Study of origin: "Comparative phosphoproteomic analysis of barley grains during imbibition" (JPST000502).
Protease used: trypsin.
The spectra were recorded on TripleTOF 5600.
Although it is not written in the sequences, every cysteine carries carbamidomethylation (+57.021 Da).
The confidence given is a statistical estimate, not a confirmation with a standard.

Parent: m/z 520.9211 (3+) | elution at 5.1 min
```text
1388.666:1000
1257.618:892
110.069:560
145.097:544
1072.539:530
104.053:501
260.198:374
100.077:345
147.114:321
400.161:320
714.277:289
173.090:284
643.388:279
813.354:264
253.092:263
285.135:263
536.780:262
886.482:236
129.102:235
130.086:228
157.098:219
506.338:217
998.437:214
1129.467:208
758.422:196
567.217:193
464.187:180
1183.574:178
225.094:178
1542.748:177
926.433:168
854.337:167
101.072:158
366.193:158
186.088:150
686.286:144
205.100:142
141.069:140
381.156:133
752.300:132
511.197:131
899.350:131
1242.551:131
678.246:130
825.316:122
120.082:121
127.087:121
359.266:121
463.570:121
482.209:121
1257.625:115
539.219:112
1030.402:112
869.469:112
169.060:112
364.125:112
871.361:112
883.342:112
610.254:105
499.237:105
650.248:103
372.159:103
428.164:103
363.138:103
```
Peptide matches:
#1 ATMGQGEQDHFVLK (very strong)
PTMs: none | Formula: C67H105N19O22S | Theoretical neutral mass: 1559.7402 Da | Mass error: +0.8 ppm | Cleavages seen: 10 of 13 | Order not fixed by the main ion series: A1-T2, G4-Q5, G6-E7
Peaks accounted for: 101.072 is imm Q | 104.053 is imm M | 110.069 is imm H | 120.082 is imm F | 129.102 is y1-H2O | 130.086 is y1-NH3 | 145.097 is a2 | 147.114 is y1 | 173.090 is b2 | 186.088 is GQ internal | 253.092 is DH internal | 260.198 is y2 | 285.135 is HF internal | 359.266 is y3 | 400.161 is DHF internal | 506.338 is y4 | 536.780 is y9(2+) | 643.388 is y5 | 758.422 is y6 | 886.482 is y7 | 1072.539 is y9 | 1183.574 is y10-NH3 | 1257.625 is y11 | 1388.666 is y12